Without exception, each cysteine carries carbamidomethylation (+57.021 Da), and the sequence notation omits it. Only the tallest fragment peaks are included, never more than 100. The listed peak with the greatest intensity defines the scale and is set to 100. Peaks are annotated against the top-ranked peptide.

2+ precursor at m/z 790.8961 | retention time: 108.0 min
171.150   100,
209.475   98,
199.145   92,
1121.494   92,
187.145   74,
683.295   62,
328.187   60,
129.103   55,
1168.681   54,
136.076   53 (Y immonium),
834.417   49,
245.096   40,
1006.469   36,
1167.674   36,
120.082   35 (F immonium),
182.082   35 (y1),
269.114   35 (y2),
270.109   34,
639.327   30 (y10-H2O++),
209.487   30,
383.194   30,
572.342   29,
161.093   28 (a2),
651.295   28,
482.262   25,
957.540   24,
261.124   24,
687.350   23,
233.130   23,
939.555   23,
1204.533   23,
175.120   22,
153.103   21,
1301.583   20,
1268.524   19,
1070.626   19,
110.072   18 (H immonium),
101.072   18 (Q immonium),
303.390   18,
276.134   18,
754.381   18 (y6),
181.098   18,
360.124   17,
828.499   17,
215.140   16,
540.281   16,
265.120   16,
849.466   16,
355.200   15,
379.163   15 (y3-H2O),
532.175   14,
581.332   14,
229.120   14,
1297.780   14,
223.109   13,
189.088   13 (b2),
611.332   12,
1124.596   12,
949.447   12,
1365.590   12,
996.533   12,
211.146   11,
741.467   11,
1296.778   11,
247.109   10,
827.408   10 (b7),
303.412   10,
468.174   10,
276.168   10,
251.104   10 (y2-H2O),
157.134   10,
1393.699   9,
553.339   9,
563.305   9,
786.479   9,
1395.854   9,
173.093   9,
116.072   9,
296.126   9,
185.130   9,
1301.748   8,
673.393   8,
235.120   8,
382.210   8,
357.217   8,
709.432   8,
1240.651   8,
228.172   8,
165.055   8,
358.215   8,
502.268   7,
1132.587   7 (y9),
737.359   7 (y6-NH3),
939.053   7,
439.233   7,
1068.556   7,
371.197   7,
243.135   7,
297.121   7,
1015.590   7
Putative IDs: {"TSPYLQHPIFQSY": "70%"}
Precursor neutral mass: 1579.778 Da

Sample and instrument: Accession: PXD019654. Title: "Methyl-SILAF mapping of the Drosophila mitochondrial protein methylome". Sample from Drosophila melanogaster. The protein sample was treated with trypsin for digestion. Dissociation method: HCD.